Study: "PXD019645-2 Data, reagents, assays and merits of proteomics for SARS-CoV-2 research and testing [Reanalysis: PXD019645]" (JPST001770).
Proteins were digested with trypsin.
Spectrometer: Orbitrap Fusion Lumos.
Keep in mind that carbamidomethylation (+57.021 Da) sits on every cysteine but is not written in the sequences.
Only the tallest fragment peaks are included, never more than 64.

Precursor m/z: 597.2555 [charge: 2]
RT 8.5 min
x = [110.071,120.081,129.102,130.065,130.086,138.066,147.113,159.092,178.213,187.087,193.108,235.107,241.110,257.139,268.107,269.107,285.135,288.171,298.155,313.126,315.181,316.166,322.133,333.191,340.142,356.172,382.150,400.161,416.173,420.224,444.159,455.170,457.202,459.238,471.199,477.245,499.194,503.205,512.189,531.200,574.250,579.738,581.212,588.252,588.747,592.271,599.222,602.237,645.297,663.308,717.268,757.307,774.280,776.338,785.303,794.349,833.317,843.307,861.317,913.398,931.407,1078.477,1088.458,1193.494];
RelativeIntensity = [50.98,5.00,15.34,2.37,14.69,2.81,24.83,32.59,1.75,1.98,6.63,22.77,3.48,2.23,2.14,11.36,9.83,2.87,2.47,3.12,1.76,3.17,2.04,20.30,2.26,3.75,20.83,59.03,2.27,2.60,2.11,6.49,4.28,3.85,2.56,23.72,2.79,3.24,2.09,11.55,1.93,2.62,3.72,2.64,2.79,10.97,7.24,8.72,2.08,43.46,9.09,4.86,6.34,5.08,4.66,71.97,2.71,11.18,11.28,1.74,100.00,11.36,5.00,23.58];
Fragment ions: imm H at 110.071, imm F at 120.081, y1-H2O at 129.102, y1-NH3 at 130.086, y1 at 147.113, imm W at 159.092, a2 at 235.107, internal HM-CO at 241.110, internal FH-CO at 257.139, internal HM at 269.107, internal FH at 285.135, y2-H2O at 315.181, y2-NH3 at 316.166, y2 at 333.191, internal HMA at 340.142, b3-H2O at 382.150, b3 at 400.161, internal FHM at 416.173, y3 at 420.224, internal HMAD at 455.170, y8-H2O^2 at 457.202, y4-H2O at 459.238, y4 at 477.245, a4 at 503.205, b4 at 531.200, parent-H2O^2 at 588.252, parent-NH3^2 at 588.747, y5 at 592.271, b5 at 602.237, y6-H2O at 645.297, y6 at 663.308, b6 at 717.268, b7 at 774.280, y7-H2O at 776.338, y7 at 794.349, a8 at 833.317, b8-H2O at 843.307, b8 at 861.317, y8-H2O at 913.398, y8 at 931.407, y9 at 1078.477
Potential peptides:
1. DFHMADGSWK, 0.99
Modified residues: none
Molecular formula: C53H72N14O16S
Error: -0.6 ppm